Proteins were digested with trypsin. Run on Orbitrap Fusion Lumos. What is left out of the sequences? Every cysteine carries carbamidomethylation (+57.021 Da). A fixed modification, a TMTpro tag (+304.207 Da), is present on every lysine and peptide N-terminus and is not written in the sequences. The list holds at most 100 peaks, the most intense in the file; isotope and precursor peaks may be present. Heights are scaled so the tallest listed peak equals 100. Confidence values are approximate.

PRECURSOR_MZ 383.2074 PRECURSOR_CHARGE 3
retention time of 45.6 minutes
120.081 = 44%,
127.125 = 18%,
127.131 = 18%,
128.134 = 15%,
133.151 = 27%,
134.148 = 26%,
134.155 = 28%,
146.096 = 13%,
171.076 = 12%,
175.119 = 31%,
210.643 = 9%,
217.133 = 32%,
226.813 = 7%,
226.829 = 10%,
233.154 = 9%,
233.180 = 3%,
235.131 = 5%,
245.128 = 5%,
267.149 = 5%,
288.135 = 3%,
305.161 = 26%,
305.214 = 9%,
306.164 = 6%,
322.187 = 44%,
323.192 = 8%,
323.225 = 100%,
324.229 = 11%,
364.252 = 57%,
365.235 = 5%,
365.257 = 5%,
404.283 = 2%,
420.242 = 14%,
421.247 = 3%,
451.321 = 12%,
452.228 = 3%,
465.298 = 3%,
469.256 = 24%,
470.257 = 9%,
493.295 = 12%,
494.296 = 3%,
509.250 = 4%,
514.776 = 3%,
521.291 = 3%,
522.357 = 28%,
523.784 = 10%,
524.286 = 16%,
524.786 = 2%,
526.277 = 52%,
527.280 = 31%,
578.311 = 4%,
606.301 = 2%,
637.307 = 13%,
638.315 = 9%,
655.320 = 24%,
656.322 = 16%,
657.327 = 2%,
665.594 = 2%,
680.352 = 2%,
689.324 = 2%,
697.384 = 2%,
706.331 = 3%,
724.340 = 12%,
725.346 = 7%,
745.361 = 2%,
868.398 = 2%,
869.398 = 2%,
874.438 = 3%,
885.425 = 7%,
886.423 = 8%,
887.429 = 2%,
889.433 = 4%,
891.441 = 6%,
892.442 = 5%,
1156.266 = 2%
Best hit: TSEGFFR (very strong, 98%)
PTMs: only the fixed ones
Formula: C46[13C]7H79N11[15N]2O15
Monoisotopic mass: 1146.5994 Da
Mass error: +0.8 ppm
Intensity explained: 54%
Cleavages seen: 5 of 6
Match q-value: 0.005
Measured neutral mass: 1146.600 Da
Labelled peaks: 120.081 [Imm-F], 127.125 [tag reporter], 127.131 [tag reporter], 128.134 [tag reporter], 133.151 [tag reporter], 134.148 [tag reporter], 134.155 [tag reporter], 175.119 [y1], 235.131 [y3²⁺], 305.161 [y2-NH3], 305.214 [cleaved tag], 306.164 [y2-NH3 13C], 322.187 [y2], 323.192 [y2 13C], 452.228 [y3-NH3], 465.298 [a2], 469.256 [y3], 470.257 [y3 13C], 493.295 [b2], 494.296 [b2 13C], 509.250 [y4-NH3], 526.277 [y4], 527.280 [y4 13C], 637.307 [y5-H2O], 638.315 [y5-H2O 13C], 655.320 [y5], 656.322 [y5 13C], 657.327 [y5 13C2], 724.340 [y6-H2O], 725.346 [y6-H2O 13C]